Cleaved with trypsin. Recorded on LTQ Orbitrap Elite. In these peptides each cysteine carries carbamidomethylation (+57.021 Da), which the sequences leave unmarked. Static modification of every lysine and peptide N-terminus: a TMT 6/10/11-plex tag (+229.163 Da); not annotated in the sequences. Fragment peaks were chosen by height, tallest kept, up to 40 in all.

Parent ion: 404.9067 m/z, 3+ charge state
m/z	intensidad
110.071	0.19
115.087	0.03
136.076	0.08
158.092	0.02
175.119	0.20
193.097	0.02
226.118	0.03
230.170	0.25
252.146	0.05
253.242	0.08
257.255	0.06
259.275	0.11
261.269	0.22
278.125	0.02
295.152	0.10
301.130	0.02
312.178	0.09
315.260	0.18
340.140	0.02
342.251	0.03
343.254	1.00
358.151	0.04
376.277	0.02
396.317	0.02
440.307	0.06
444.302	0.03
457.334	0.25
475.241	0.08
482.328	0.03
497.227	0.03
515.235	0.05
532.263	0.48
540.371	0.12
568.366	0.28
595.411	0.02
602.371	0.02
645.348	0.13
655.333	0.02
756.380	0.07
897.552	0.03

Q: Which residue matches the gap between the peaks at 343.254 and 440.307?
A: The spacing comes out at 97.053. That corresponds to proline (P), residue mass 97.053.

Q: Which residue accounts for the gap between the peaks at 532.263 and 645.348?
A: Between the peaks lies a gap of 113.085, matching leucine or isoleucine (L/I), for which the residue mass is 113.084.

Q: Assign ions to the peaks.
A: 175.119 y1 | 312.178 y2 | 475.241 y3 | 532.263 y4 | 645.348 y5 | 343.254 b1 | 440.307 b2 | 568.366 b3 | 158.092 y1-NH3 | 295.152 y2-NH3 | 515.235 y4-NH3 | 756.380 y6-NH3 | 315.260 a1 | 540.371 a3 | 226.118 int(PQ) | 301.130 int(YH) | 358.151 int(GYH) | 110.071 immonium H | 136.076 immonium Y | 230.170 tag ion

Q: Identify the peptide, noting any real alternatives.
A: LPQIGYHR (confidence 99%)

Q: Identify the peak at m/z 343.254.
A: The ion b1 gives the peak at m/z 343.254; it corresponds to the first residue (L), charge 1+.

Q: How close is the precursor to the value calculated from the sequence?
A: From the calculated m/z, 404.9065, an error of +0.4 ppm follows.

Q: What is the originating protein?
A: Winged helix-turn-helix domain-containing protein (MGAL_10B088903, A0A8B6G020), residues 189 to 196.